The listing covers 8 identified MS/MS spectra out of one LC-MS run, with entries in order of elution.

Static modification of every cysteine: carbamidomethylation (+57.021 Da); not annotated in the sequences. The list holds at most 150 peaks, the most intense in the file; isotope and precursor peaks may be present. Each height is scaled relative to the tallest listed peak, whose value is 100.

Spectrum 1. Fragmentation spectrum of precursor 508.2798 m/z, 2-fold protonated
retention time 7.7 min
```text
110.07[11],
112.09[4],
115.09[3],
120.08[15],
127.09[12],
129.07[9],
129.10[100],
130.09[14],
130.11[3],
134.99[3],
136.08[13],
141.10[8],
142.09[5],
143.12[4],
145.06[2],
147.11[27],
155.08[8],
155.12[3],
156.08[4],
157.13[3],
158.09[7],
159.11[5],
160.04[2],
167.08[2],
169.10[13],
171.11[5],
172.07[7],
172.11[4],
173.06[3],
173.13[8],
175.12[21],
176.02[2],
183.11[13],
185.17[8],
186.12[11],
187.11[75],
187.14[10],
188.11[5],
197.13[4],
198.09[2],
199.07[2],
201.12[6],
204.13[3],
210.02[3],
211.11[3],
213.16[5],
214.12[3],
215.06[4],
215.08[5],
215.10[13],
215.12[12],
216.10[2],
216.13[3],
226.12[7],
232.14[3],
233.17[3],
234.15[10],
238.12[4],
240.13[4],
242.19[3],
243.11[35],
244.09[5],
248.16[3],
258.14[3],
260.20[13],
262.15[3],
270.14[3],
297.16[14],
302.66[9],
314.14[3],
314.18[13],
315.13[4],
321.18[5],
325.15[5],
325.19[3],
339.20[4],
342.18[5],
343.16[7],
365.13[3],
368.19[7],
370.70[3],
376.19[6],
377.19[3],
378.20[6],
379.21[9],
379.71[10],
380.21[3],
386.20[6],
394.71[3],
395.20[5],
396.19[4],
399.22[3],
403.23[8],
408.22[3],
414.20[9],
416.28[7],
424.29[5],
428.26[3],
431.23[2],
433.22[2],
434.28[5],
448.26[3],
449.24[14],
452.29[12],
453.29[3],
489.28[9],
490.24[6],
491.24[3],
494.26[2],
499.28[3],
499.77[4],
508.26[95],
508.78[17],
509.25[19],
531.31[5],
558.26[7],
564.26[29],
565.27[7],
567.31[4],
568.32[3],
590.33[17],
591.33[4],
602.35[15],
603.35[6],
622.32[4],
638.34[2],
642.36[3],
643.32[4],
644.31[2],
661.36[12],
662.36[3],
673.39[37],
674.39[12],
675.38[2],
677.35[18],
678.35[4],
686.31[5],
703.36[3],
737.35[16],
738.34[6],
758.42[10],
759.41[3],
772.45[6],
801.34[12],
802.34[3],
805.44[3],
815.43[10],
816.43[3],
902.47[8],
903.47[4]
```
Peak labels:
y_1 +K 147.11
y_2 +S 234.15
y_3 +S 321.18
y_4 +G 378.20
y_5 +A 449.24
y_6 +D 564.26
y_7 +I 677.35
y_8 +K 805.44
y_8++ 403.23
b_2 +[Gln->pyro-Glu]-QV 211.11
b_3 +K 339.20
b_4 +I 452.29
b_5 +D 567.31
b_6 +A 638.34
y_1-H2O 129.10
y_1-NH3 130.09
y_2-H2O 216.13
y_5-H2O 431.23
y_8-NH3++ 394.71
b_4-H2O 434.28
a_2 183.11
a_4 424.29
prec-H2O++ 499.28
prec-NH3++ 499.77
y_1-H2O isotope 130.11
b_4 isotope 453.29
y_6 isotope 565.27
y_7 isotope 678.35
Candidates, best first:
- [Gln->pyro-Glu]-QVKIDAGSSK	99%
Monoisotopic mass: 1014.5346 Da
Protein's organism: Brachypodium distachyon
Neutral mass: 1014.545 Da

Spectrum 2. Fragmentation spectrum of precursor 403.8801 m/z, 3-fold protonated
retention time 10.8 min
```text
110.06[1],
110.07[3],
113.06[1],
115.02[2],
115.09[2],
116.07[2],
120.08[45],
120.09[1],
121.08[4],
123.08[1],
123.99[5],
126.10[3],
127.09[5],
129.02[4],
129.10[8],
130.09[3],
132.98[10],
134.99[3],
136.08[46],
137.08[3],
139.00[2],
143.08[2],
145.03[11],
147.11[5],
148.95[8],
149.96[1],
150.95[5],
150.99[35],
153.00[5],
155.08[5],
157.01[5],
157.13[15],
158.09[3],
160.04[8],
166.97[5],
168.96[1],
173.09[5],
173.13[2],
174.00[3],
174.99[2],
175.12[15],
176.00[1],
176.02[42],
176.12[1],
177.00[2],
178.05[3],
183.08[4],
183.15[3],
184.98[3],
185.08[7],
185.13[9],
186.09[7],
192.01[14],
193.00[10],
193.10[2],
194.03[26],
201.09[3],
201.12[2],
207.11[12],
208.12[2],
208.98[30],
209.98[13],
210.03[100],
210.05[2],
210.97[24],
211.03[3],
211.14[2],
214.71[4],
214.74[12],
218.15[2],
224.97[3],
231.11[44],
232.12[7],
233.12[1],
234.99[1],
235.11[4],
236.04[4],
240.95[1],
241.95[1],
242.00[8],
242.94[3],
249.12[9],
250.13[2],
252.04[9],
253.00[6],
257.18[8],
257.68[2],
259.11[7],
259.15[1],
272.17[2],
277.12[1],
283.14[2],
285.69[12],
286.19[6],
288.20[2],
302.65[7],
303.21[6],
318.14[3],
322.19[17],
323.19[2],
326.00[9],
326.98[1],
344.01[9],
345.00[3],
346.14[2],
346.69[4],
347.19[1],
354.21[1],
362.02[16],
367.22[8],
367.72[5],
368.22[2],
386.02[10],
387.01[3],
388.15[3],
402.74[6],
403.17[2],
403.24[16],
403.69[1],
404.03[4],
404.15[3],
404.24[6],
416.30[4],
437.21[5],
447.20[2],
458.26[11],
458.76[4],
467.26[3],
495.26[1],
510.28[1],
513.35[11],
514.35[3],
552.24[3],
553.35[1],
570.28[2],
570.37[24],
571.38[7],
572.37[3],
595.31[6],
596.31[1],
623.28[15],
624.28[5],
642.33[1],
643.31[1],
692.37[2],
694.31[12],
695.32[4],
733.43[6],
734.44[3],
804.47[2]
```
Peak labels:
y_1 +R 175.12
y_2 +K 303.21
y_3 +I 416.30
y_4 +P 513.35
y_4++ 257.18
y_5 +G 570.37
y_5++ 285.69
y_6 +Y 733.43
y_6++ 367.22
y_7 +A 804.47
y_8++ +E 467.26
b_2 +EF 277.12
y_1-NH3 158.09
y_5-NH3 553.35
y_8-H2O++ 458.26
b_2-H2O 259.11
b_3-H2O 388.15
a_2 249.12
internal YGP 318.14
imm F 120.08
imm Y 136.08
imm F isotope 121.08
imm Y isotope 137.08
y_1 isotope 176.12
a_2 isotope 250.13
y_4++ isotope 257.68
y_5++ isotope 286.19
y_6++ isotope 367.72
y_6++ 2nd isotope 368.22
y_8-H2O++ isotope 458.76
y_4 isotope 514.35
y_5 isotope 571.38
y_6 isotope 734.44
Candidates, best first:
- EFEAYGPIKR	99%
Monoisotopic mass: 1208.6190 Da
Protein's organism: Brachypodium distachyon
Neutral mass: 1208.618 Da

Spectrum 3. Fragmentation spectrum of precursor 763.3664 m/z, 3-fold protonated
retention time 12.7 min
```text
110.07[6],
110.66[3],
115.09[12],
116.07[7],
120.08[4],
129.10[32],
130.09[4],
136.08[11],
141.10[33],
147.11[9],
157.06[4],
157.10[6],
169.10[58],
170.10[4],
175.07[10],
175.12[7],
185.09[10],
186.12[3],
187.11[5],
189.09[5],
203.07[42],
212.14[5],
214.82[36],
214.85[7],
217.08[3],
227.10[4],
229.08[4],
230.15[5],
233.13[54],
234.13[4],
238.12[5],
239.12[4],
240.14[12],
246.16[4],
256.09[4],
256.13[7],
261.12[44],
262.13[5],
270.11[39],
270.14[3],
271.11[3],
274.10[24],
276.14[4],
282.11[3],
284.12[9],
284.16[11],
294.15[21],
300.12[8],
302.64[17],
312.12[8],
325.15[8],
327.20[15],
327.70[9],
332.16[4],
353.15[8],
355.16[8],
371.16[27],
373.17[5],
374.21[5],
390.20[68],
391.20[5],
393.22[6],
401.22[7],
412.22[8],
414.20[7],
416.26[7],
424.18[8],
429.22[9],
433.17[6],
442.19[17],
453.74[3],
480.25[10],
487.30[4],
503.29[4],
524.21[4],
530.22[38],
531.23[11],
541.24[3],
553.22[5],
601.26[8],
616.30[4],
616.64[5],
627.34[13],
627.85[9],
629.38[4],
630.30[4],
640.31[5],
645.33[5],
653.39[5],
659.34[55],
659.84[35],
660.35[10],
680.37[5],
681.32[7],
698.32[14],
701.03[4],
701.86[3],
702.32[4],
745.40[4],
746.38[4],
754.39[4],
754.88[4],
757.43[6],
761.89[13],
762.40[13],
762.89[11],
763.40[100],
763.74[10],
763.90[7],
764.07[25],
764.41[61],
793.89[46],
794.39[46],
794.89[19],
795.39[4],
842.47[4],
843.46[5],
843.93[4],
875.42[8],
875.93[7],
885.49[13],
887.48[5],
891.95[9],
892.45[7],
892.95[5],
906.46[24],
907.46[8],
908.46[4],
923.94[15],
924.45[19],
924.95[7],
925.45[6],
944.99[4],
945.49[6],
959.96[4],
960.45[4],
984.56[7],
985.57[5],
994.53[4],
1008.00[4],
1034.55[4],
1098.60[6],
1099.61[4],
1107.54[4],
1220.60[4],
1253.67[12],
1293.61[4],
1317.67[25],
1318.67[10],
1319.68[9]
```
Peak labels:
y_1 +K 147.11
y_2 +M[Oxidation] 294.15
y_3 +V 393.22
y_4 +S 480.25
y_6 +TV 680.37
y_8 +PE 906.46
y_8++ 453.74
y_9 +K 1034.55
y_12 +PGE 1317.67
y_12++ 659.34
y_15++ +PGD 793.89
y_16++ +Y 875.42
y_17++ +P 923.94
y_19++ +PA 1008.00
b_2 +SD 203.07
b_3 +A 274.10
b_4 +P 371.16
b_5 +A 442.19
b_7 +PY 702.32
y_1-H2O 129.10
y_1-NH3 130.09
y_2-CH4SO 230.15
y_2-H2O 276.14
y_12-CH4SO 1253.67
y_12-CH4SO++ 627.34
y_15-CH4SO++ 761.89
y_17-CH4SO++ 891.95
b_3-H2O 256.09
b_4-H2O 353.15
b_5-H2O 424.18
a_2 175.07
a_5 414.20
internal APA 240.14
internal PGD 270.11
internal DAP 284.12
internal APY 332.16
internal DAPA 355.16
internal PGEK 412.22
internal PAPY 429.22
internal YPGD 433.17
internal PYPGD 530.22
imm Y 136.08
internal PGD isotope 271.11
internal PYPGD isotope 531.23
y_12-CH4SO++ isotope 627.85
y_12++ isotope 659.84
y_12++ 2nd isotope 660.35
y_15-CH4SO++ isotope 762.40
y_15-CH4SO++ 2nd isotope 762.89
y_15++ isotope 794.39
y_15++ 2nd isotope 794.89
y_15++ 3rd isotope 795.39
y_16++ isotope 875.93
y_8 isotope 907.46
y_12 isotope 1318.67
y_12 2nd isotope 1319.68
Candidates, best first:
- SDAPAPYPGDPGEKPETVSVM[Oxidation]K	99%
Monoisotopic mass: 2287.0678 Da
Protein's organism: Brachypodium distachyon
Neutral mass: 2287.077 Da

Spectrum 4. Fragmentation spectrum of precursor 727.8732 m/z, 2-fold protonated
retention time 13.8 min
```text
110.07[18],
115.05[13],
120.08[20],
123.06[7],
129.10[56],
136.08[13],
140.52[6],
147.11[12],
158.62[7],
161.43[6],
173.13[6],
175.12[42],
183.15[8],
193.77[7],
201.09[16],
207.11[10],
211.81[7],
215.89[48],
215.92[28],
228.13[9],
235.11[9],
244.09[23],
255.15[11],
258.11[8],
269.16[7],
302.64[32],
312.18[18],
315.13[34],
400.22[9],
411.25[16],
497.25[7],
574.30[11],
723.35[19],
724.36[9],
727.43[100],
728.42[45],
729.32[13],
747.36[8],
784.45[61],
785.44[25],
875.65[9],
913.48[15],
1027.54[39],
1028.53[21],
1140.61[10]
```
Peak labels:
y_1 +R 175.12
y_2 +H 312.18
y_3 +V 411.25
y_4 +Y 574.30
y_6 +PL 784.45
y_7 +E 913.48
y_8 +N 1027.54
y_9 +L 1140.61
b_2 +GG 115.05
b_3 +E 244.09
b_4 +A 315.13
internal EA 201.09
internal LN 228.13
internal GEA 258.11
imm H 110.07
imm Y 136.08
y_6 isotope 785.44
Candidates, best first:
- GGEALNEPLYVHR	99%
Monoisotopic mass: 1453.7314 Da
Protein's organism: Brachypodium distachyon
Neutral mass: 1453.732 Da

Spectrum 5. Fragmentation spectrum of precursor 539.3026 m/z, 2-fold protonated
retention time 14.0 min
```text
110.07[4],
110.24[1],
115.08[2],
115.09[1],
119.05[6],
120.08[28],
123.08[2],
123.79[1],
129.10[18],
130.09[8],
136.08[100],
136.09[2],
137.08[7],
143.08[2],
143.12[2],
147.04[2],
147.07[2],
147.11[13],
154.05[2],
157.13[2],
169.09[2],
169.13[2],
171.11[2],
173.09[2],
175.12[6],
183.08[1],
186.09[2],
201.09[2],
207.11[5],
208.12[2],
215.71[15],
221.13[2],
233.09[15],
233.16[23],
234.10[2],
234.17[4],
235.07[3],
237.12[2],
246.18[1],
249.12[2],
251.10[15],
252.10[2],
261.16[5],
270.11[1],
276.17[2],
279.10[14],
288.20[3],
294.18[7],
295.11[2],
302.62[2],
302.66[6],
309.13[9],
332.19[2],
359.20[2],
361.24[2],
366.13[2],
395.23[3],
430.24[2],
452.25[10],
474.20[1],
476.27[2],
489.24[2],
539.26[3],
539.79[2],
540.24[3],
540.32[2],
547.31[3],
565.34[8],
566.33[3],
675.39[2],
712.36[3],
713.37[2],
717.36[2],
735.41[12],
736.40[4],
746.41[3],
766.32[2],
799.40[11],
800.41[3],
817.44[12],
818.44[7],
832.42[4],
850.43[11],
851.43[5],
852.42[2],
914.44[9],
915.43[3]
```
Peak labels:
y_1 +K 147.11
y_3 +TL 361.24
y_4 +D 476.27
y_5 +A 547.31
y_7 +AQ 746.41
y_8 +A 817.44
b_2 +FI 261.16
b_3 +A 332.19
b_7 717.36
y_1-H2O 129.10
y_1-NH3 130.09
a_2 233.16
imm F 120.08
a_2 isotope 234.17
Candidates, best first:
- FIAAQADTLK	99%
Monoisotopic mass: 1076.5866 Da
Protein's organism: Brachypodium distachyon
Neutral mass: 1076.591 Da
Likely co-fragmented peptide: YDSM[Oxidation]LGTFK [z=2] - b_2 279.10, y_2 294.18, b_3 366.13, y_3 395.23, y_4 452.25, y_5 565.34, y_7 799.40

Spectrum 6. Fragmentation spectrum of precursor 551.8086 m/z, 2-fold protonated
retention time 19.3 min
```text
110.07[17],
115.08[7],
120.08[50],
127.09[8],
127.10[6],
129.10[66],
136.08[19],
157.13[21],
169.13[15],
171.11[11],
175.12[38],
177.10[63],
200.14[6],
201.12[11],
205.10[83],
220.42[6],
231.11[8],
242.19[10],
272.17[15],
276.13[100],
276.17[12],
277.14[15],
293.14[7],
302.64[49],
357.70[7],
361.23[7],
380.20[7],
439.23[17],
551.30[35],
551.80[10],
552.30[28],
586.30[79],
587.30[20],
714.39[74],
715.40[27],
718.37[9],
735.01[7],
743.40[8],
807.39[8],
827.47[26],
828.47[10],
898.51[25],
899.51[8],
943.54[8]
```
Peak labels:
y_1 +R 175.12
y_2 +T 276.17
y_3 +Y 439.23
y_4 +F 586.30
y_5 +K 714.39
y_5++ 357.70
y_6 +I 827.47
y_7 +A 898.51
b_2 +GF 205.10
b_3 +A 276.13
a_2 177.10
internal IK 242.19
imm F 120.08
imm Y 136.08
b_3 isotope 277.14
y_5 isotope 715.40
y_6 isotope 828.47
Candidates, best first:
- GFAIKFYTR	99%
Monoisotopic mass: 1101.5971 Da
Protein's organism: Brachypodium distachyon
Neutral mass: 1101.603 Da

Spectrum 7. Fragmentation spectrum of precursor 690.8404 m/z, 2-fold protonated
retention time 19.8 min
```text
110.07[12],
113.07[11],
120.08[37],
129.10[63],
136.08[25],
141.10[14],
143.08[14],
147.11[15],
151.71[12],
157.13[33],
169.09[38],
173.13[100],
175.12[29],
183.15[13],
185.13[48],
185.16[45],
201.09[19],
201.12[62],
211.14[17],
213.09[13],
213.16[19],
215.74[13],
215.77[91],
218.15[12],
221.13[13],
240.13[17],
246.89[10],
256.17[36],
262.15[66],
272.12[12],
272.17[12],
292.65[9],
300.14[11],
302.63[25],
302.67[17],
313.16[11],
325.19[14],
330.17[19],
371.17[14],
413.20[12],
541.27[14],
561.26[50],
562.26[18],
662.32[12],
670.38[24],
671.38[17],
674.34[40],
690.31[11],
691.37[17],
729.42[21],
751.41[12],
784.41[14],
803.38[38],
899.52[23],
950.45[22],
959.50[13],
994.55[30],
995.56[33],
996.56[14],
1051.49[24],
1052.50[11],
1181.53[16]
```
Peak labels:
y_1 +R 175.12
y_2 +S 262.15
y_5 +SPD 561.26
y_6 +I 674.34
y_7 +E 803.38
y_8 +F 950.45
y_9 +T 1051.49
b_2 +SL 201.12
b_3 +E 330.17
b_4-H2O 413.20
a_2 173.13
imm F 120.08
Candidates, best first:
- SLETFEISPDSR	99%
Monoisotopic mass: 1379.6569 Da
Protein's organism: Brachypodium distachyon
Neutral mass: 1379.666 Da

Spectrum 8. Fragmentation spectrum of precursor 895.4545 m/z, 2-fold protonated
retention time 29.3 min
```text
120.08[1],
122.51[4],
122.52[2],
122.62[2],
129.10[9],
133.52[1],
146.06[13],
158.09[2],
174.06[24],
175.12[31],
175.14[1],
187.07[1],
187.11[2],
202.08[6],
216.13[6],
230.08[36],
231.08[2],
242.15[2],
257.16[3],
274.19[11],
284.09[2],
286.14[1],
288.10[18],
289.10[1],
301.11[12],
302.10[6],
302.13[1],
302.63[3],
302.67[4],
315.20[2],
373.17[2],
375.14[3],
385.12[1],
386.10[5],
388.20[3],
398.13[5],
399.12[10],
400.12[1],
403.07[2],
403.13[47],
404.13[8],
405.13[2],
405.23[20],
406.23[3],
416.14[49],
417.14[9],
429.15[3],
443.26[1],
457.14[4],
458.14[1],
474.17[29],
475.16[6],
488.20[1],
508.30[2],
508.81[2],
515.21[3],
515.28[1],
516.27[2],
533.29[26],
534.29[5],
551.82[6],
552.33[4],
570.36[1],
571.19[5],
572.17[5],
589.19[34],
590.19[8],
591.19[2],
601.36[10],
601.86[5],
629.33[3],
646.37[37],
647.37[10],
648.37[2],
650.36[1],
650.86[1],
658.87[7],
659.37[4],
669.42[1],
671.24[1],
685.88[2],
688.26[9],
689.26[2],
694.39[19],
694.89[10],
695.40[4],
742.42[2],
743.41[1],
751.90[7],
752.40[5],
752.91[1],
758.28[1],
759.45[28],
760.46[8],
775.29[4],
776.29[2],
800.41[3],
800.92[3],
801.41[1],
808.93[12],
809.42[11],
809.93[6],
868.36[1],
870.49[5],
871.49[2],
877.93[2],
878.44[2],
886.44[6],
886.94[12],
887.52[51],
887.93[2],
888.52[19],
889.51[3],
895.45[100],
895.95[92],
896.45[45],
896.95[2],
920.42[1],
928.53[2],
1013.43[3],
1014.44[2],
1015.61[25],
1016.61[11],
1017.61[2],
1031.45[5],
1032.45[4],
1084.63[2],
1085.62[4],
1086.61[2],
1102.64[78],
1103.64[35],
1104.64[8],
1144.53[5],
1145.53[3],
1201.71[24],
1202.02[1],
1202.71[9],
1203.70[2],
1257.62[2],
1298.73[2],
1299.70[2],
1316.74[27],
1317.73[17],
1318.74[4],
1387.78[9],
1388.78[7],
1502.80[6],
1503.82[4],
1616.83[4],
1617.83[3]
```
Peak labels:
y_1 +R 175.12
y_2 +V 274.19
y_3 +M 405.23
y_4 +Q 533.29
y_5 +L 646.37
y_6 +I 759.45
y_7 +Q 887.52
y_8 +K 1015.61
y_8++ 508.30
y_9 +S 1102.64
y_9++ 551.82
y_10 +V 1201.71
y_10++ 601.36
y_11 +D 1316.74
y_11++ 658.87
y_12 +A 1387.78
y_12++ 694.39
y_13 +D 1502.80
y_13++ 751.90
y_14++ +N 808.93
b_1 +[Acetyl]-M 174.06
b_2 +N 288.10
b_3 +D 403.13
b_4 +A 474.17
b_5 +D 589.19
b_6 +V 688.26
b_7 +S 775.29
b_9 +KQ 1031.45
b_10 +I 1144.53
b_11 +L 1257.62
y_1-NH3 158.09
y_2-NH3 257.16
y_3-NH3 388.20
y_6-NH3 742.42
y_7-NH3 870.49
y_9-H2O 1084.63
y_9-NH3 1085.62
y_11-H2O 1298.73
y_11-NH3 1299.70
y_11-NH3++ 650.36
y_12-NH3++ 685.88
y_14-NH3++ 800.41
b_3-H2O 385.12
b_3-NH3 386.10
b_4-NH3 457.14
b_5-H2O 571.19
b_5-NH3 572.17
b_9-H2O 1013.43
a_1 146.06
a_3 375.14
prec-H2O++ 886.44
prec-NH3++ 886.94
prec++ 895.45
internal DA 187.07
internal VS 187.11
internal ND-CO 202.08
internal SK 216.13
internal ND 230.08
internal QI 242.15
internal ADV 286.14
internal NDA 301.11
internal DAD 302.10
internal DVS 302.13
internal VSK 315.20
internal ADVS 373.17
internal NDAD 416.14
internal VSKQ 443.26
internal ND isotope 231.08
b_2 isotope 289.10
b_3 isotope 404.13
y_3 isotope 406.23
b_4-NH3 isotope 458.14
b_4 isotope 475.16
y_8++ isotope 508.81
y_4 isotope 534.29
y_9++ isotope 552.33
b_5 isotope 590.19
b_5 2nd isotope 591.19
y_10++ isotope 601.86
y_5 isotope 647.37
y_5 2nd isotope 648.37
y_11-NH3++ isotope 650.86
y_11++ isotope 659.37
y_12++ isotope 694.89
y_13++ isotope 752.40
y_13++ 2nd isotope 752.91
y_6 isotope 760.46
b_7 isotope 776.29
y_14-NH3++ isotope 800.92
y_14++ isotope 809.42
y_14++ 2nd isotope 809.93
y_7 isotope 888.52
y_7 2nd isotope 889.51
prec++ isotope 895.95
prec++ 2nd isotope 896.45
prec++ 3rd isotope 896.95
b_9-H2O isotope 1014.44
y_8 isotope 1016.61
b_9 isotope 1032.45
y_9-NH3 isotope 1086.61
y_9 isotope 1103.64
y_9 2nd isotope 1104.64
b_10 isotope 1145.53
y_10 isotope 1202.71
y_10 2nd isotope 1203.70
y_11 isotope 1317.73
y_11 2nd isotope 1318.74
y_12 isotope 1388.78
Candidates, best first:
- [Acetyl]-MNDADVSKQILQMVR	99%
Monoisotopic mass: 1788.8862 Da
Protein's organism: Brachypodium distachyon
Neutral mass: 1788.894 Da

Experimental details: Sample: Brachypodium distachyon. Experimental condition: material: leaf; health: healthy; extract: co-immunoprecipitation eluate, in-gel trypsin digest. For digestion, trypsin was used. These are HCD spectra acquired on Q Exactive HF.